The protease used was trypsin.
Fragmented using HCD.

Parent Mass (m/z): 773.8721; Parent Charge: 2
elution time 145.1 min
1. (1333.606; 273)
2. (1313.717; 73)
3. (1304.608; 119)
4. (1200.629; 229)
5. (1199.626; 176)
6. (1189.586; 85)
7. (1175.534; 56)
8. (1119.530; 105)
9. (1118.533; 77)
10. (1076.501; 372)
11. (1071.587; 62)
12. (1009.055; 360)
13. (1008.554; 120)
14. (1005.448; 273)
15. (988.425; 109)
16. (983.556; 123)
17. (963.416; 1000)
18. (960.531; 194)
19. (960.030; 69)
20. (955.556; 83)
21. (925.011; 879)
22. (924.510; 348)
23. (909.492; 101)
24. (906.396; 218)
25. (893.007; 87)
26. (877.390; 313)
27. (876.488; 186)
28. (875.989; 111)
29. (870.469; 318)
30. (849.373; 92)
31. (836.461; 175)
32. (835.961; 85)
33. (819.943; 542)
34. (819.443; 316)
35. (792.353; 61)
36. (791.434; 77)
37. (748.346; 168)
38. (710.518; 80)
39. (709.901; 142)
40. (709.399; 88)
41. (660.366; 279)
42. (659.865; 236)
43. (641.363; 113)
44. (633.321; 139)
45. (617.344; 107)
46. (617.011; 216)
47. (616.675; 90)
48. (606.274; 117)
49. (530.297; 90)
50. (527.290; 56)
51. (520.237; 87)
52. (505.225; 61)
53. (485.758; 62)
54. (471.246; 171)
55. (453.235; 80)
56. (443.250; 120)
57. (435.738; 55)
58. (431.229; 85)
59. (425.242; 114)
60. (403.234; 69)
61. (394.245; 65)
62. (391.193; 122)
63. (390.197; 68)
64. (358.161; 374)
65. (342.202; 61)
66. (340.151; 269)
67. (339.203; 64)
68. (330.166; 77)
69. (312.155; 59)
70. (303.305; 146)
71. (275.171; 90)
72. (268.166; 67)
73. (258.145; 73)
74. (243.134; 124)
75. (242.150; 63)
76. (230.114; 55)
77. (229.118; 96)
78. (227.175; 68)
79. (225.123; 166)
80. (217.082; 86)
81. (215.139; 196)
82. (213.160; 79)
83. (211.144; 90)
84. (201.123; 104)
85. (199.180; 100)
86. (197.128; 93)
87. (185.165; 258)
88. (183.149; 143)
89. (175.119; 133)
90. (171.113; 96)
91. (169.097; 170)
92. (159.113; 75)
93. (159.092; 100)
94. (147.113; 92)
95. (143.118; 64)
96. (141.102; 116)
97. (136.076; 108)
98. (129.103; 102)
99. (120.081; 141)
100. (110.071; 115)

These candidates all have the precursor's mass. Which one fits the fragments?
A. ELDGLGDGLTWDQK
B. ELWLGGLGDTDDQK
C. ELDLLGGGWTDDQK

ELDLLGGGWTDDQK (C). Looking at matched b and y ions, we get 7 for A, 9 for B and 15 for C.

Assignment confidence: near certain
Annotation: 129.10 -> y1-18 | 147.11 -> y1 | 159.09 -> imm. W | 215.14 -> a2 | 225.12 -> b2-18 | 243.13 -> b2 | 258.15 -> y2-17 | 275.17 -> y2 | 330.17 -> a3 | 340.15 -> b3-18 | 342.20 -> internal LDL | 358.16 -> b3 | 390.20 -> y3 | 443.25 -> a4 | 453.24 -> b4-18 | 471.25 -> b4 | 505.23 -> y4 | 606.27 -> y5 | 792.35 -> y6 | 849.37 -> y7 | 906.40 -> y8 | 963.42 -> y9 | 1076.50 -> y10 | 1189.59 -> y11 | 1304.61 -> y12